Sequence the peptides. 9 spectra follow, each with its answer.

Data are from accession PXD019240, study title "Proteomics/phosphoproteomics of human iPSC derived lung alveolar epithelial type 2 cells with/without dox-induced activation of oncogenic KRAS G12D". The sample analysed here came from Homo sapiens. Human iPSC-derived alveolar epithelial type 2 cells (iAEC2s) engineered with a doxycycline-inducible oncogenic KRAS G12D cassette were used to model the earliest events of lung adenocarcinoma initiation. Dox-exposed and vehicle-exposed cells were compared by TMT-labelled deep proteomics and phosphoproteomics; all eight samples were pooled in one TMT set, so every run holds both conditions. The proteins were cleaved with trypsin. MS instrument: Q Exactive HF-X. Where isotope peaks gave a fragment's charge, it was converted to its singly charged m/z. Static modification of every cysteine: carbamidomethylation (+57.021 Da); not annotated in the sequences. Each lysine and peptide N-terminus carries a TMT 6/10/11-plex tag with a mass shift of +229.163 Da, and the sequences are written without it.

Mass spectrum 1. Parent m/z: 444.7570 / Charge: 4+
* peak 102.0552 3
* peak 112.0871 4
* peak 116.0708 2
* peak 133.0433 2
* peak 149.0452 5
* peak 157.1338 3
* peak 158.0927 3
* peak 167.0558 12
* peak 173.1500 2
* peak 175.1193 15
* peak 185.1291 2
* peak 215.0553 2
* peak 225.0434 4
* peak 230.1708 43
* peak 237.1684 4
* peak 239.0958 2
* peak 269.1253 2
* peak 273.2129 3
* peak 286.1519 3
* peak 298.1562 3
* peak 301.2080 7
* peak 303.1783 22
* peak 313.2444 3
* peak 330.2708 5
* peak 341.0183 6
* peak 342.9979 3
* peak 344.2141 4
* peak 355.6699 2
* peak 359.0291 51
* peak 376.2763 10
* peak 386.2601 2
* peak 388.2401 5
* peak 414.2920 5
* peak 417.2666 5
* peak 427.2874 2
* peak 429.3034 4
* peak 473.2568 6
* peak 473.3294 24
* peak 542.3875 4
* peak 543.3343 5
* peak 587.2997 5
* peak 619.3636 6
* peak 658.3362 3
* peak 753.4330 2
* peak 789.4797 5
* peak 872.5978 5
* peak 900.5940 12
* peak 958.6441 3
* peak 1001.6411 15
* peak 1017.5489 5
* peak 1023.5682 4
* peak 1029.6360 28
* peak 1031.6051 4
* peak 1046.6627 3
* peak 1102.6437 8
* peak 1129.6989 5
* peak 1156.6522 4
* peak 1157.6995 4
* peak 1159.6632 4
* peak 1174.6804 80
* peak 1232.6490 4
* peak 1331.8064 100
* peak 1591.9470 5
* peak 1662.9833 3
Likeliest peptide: NENACKGAPK
Reliability: 0.90
Identified fragments:
102.0552: Imm-E
133.0433: Imm-C(cam)
230.1708: whole tag
237.1684: y2 2+
344.2141: b1
376.2763: y1
473.2568: b2
473.3294: y2
587.2997: b3
658.3362: b4
958.6441: y5
1232.6490: b7

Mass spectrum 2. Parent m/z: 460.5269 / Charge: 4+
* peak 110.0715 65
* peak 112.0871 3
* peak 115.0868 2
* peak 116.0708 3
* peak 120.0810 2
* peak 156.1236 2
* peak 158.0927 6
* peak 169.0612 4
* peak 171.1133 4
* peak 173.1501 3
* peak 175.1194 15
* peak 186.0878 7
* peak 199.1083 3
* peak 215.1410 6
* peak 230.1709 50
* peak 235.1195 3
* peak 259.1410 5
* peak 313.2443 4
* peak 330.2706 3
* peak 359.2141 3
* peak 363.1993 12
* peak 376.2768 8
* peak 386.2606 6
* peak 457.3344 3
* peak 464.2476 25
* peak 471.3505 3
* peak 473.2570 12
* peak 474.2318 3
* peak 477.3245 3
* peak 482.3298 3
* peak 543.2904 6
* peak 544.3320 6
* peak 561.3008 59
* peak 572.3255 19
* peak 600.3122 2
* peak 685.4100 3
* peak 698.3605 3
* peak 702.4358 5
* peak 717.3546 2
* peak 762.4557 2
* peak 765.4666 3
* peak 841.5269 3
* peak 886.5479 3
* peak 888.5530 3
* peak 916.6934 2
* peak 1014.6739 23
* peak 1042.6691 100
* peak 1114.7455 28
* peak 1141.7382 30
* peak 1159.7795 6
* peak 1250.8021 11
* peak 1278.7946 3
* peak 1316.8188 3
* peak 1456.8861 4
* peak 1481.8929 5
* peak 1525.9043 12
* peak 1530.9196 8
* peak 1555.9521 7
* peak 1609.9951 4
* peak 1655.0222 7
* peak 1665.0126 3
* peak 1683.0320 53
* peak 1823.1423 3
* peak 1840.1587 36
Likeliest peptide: EGGVLKVHPTSTR
Reliability: 0.99
Identified fragments:
110.0715: Imm-H
112.0871: Imm-R-NH3
158.0927: y1-NH3
171.1133: int(PT-CO)
175.1194: y1
199.1083: int(PT)
230.1709: whole tag
235.1195: int(HP)
259.1410: y2-NH3
359.2141: b1
363.1993: y3
457.3344: int(KV)
464.2476: y4
471.3505: int(LK)
473.2570: b3
543.2904: y5-H2O
544.3320: a4
561.3008: y5
572.3255: b4
685.4100: b5
698.3605: y6
1014.6739: a6
1042.6691: b6
1141.7382: b7
1250.8021: a8
1278.7946: b8

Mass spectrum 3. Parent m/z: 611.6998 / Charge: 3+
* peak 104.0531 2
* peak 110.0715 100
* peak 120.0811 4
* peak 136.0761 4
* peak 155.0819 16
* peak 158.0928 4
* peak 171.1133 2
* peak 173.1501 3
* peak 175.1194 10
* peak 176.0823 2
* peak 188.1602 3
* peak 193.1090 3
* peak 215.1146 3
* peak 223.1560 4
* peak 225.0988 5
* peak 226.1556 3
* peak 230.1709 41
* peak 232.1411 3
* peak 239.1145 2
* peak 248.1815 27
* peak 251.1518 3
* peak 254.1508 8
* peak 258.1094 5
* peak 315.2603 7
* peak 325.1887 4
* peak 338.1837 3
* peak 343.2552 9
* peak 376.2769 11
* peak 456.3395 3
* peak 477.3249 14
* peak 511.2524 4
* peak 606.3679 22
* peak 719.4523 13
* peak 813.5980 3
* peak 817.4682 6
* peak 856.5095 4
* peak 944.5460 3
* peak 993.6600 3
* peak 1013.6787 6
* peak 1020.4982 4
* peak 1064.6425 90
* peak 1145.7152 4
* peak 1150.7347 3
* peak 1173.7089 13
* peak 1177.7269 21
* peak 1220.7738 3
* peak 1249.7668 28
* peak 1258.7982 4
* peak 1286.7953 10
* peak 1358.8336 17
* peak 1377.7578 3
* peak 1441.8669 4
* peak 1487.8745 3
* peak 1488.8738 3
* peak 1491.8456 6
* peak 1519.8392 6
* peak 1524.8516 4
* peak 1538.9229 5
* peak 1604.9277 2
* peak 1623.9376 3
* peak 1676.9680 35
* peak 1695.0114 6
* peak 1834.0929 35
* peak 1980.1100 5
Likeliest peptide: ILKAECLAMLGR
Reliability: 0.90
Identified fragments:
104.0531: Imm-M
158.0928: y1-NH3
175.1194: y1
215.1146: y2-NH3
230.1709: whole tag
232.1411: y2
315.2603: a1
343.2552: b1
456.3395: b2
813.5980: b3
1013.6787: b5
1020.4982: y9
1145.7152: a6
1173.7089: b6
1258.7982: a7
1286.7953: b7
1377.7578: y10
1488.8738: b9

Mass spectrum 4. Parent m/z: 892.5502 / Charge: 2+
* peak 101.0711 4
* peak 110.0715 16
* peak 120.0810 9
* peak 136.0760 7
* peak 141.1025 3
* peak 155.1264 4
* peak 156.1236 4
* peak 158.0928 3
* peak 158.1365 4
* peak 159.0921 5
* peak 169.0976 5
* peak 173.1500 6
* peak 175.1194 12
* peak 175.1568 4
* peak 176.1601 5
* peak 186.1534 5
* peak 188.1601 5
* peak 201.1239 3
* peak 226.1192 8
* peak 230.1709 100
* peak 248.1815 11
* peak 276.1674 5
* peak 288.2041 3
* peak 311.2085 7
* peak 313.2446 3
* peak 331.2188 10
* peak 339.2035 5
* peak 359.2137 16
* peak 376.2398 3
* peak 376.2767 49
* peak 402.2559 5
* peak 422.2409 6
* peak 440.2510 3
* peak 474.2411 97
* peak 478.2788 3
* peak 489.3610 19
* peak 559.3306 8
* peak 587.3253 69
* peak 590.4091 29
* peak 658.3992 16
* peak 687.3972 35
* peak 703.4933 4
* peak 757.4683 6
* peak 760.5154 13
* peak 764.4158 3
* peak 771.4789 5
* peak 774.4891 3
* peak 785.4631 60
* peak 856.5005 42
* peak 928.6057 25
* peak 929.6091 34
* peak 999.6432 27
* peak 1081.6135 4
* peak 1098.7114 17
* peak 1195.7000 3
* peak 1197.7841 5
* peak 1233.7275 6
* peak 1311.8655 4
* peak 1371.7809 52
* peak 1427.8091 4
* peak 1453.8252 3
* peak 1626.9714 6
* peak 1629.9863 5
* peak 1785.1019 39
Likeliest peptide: EDLVVAPAGITLK
Reliability: 0.99
Identified fragments:
141.1025: int(AP-CO)
169.0976: int(AP)
226.1192: int(PAG)
230.1709: whole tag
331.2188: a1
339.2035: int(VAPA)
359.2137: b1
376.2767: y1
440.2510: int(PAGIT)
474.2411: b2
489.3610: y2
559.3306: a3
587.3253: b3
590.4091: y3
703.4933: y4
757.4683: a5
760.5154: y5
785.4631: b5
856.5005: b6
928.6057: y7
999.6432: y8
1081.6135: b9
1098.7114: y9
1197.7841: y10

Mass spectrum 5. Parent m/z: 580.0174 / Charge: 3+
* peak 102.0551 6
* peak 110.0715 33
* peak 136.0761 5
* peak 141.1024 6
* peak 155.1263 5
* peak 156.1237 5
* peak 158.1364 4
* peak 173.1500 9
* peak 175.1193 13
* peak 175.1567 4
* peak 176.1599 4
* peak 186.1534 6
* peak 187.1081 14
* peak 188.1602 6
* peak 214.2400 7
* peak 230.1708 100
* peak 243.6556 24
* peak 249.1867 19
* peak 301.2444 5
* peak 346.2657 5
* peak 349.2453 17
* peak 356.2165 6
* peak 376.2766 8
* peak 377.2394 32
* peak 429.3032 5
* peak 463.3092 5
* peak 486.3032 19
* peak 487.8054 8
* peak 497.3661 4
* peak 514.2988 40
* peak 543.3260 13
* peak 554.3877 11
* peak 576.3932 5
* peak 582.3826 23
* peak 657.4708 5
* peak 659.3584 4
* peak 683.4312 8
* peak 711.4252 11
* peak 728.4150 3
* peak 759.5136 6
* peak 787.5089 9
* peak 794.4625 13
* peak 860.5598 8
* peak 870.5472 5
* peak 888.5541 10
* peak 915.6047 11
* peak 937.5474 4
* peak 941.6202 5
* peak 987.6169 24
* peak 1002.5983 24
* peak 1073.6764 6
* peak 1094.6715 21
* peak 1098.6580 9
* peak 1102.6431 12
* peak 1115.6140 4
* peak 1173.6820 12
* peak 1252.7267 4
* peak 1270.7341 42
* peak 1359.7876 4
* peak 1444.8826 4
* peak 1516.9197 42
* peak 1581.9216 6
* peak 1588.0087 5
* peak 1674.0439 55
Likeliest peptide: AKEM[+15.9949]VELSK
Reliability: 0.90
Identified fragments:
102.0551: Imm-E
230.1708: whole tag
376.2766: y1
463.3092: y2
576.3932: y3
759.5136: a3
787.5089: b3
870.5472: b4-CH4SO
1098.6580: b6-CH4SO

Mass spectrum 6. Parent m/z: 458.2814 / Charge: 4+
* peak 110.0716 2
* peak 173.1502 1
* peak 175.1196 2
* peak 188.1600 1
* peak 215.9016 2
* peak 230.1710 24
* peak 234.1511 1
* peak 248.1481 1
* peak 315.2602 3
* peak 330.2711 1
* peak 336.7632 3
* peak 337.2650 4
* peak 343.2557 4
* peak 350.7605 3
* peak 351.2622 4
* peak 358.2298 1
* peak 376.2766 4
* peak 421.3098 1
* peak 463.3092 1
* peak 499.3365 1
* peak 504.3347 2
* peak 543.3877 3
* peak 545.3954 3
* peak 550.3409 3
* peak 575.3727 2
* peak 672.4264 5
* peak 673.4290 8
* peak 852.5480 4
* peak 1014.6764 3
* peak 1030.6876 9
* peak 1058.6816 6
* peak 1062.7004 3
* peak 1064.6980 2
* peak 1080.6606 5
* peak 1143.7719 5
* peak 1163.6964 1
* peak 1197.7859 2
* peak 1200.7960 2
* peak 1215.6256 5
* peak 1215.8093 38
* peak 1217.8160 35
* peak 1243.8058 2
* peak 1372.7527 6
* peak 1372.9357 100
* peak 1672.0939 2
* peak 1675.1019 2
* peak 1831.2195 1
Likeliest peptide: QHKLDTVSSK
Reliability: 0.90
Identified fragments:
110.0716: Imm-H
230.1710: whole tag
248.1481: b2 2+
358.2298: b1
376.2766: y1
463.3092: y2
550.3409: y3
852.5480: b3
1080.6606: b5
1163.6964: b6-H2O

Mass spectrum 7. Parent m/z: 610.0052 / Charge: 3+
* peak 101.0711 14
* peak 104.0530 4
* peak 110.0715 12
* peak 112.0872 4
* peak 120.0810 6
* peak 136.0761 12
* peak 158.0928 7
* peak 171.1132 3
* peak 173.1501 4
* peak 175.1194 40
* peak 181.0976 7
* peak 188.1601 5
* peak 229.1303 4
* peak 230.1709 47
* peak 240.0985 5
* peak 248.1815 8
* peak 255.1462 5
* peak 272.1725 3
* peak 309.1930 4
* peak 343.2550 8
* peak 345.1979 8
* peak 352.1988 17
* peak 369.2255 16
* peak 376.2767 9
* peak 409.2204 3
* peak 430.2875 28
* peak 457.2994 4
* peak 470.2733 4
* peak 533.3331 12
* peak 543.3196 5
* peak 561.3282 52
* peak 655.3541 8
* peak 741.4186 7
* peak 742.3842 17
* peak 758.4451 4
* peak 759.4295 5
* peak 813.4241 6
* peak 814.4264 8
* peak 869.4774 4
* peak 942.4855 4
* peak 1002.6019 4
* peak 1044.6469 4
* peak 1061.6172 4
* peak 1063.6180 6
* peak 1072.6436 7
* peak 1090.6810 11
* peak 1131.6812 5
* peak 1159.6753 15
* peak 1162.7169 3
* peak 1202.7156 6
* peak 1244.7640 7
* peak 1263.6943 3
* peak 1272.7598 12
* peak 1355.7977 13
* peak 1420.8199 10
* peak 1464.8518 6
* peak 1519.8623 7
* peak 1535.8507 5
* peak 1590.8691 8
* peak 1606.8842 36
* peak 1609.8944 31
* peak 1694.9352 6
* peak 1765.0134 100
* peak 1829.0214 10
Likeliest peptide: DQEKLSLM[+15.9949]YAR
Reliability: 0.90
Identified fragments:
101.0711: Imm-Q
104.0530: Imm-M
112.0872: Imm-R-NH3
136.0761: Imm-Y
158.0928: y1-NH3
175.1194: y1
229.1303: y2-NH3
230.1709: whole tag
345.1979: b1
409.2204: y3
1044.6469: a5
1072.6436: b5
1131.6812: a6
1159.6753: b6
1162.7169: y8-CH4SO
1244.7640: a7
1272.7598: b7
1355.7977: b8-CH4SO

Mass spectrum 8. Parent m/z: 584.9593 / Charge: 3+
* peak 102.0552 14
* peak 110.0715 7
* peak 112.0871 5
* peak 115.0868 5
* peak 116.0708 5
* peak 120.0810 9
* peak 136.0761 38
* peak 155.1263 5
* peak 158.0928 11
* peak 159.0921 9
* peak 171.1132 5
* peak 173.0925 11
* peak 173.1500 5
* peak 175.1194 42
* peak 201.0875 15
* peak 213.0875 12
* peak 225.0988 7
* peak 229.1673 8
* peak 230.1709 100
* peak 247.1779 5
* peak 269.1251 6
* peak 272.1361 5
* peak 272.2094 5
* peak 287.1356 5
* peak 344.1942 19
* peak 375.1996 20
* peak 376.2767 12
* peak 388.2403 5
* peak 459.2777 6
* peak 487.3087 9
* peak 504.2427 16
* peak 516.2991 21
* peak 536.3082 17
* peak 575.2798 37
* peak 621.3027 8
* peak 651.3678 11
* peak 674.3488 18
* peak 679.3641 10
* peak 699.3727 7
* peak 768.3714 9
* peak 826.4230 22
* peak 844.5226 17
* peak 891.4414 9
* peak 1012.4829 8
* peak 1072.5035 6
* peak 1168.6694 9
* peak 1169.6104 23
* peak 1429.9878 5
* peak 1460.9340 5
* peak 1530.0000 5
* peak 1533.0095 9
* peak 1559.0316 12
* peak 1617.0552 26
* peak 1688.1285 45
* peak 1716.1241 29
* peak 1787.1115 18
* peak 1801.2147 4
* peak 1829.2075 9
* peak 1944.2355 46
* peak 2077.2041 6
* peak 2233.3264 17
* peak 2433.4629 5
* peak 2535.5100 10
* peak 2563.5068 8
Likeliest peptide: SAAGYPDYYCK
Reliability: 0.90
Identified fragments:
136.0761: Imm-Y
230.1709: whole tag
376.2767: y1
388.2403: b2
459.2777: b3
516.2991: b4
536.3082: y2
651.3678: a5
679.3641: b5
699.3727: y3
891.4414: b7

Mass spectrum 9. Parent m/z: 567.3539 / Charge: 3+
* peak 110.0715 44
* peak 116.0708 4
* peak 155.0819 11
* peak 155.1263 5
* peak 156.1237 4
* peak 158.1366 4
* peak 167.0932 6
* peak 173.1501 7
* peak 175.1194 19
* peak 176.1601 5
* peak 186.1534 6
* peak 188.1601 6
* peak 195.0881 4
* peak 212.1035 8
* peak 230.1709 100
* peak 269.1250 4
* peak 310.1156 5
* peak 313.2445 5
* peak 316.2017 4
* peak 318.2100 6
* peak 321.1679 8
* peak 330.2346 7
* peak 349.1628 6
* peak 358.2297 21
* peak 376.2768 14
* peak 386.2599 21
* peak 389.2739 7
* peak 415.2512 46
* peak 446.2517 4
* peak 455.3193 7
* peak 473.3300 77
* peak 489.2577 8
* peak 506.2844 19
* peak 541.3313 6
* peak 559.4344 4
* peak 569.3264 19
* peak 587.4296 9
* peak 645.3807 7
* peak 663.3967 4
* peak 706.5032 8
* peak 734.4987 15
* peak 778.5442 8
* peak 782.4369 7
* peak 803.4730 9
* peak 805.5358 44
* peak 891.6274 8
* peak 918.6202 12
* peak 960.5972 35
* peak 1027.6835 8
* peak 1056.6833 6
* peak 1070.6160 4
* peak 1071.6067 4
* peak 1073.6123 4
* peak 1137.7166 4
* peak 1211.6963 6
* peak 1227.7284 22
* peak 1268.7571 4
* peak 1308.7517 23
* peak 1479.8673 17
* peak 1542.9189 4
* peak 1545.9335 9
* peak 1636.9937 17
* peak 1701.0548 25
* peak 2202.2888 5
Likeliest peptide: KFAIHGDPK
Reliability: 0.99
Identified fragments:
110.0715: Imm-H
230.1709: whole tag
310.1156: int(HGD)
376.2768: y1
455.3193: y2-H2O
473.3300: y2
559.4344: a1
587.4296: b1
645.3807: y4
706.5032: a2
734.4987: b2
782.4369: y5
805.5358: b3
918.6202: b4
1227.7284: b7